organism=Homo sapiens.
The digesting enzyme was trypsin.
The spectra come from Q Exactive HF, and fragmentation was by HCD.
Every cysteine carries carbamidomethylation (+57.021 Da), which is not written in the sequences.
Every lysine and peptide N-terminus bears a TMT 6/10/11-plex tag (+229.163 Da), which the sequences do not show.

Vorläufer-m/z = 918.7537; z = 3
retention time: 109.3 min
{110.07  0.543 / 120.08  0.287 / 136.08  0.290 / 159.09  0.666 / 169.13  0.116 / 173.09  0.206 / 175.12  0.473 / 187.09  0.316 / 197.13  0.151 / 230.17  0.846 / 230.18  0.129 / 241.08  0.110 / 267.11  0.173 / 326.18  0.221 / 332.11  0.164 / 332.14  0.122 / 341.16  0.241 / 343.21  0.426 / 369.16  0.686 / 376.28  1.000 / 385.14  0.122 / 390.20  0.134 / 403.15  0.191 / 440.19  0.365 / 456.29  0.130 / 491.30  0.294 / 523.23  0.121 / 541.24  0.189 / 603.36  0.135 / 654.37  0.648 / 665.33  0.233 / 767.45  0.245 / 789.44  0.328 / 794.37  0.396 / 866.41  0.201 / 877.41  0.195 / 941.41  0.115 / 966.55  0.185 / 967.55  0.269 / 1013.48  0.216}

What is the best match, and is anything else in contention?
CFQEM[Oxidation]LEEEEEHEWFIPAR (confidence 0.99)

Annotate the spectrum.
m/z 230.17: tag ion
m/z 159.09: imm. W
m/z 110.07: imm. H
m/z 175.12: y1
m/z 343.21: y3
m/z 794.37: b4
m/z 789.44: y6
m/z 120.08: imm. F
m/z 665.33: b3
m/z 326.18: y3-NH3
m/z 877.41: b5-CH4SO
m/z 603.36: y5
m/z 390.20: b1
m/z 456.29: y4
m/z 941.41: b5

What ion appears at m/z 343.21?
The ion y3 accounts for m/z 343.21: the last 3 residues (PAR), charge 1+.

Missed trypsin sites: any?
No.

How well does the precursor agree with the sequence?
We calculate m/z 918.7508, so the error is +3.2 ppm.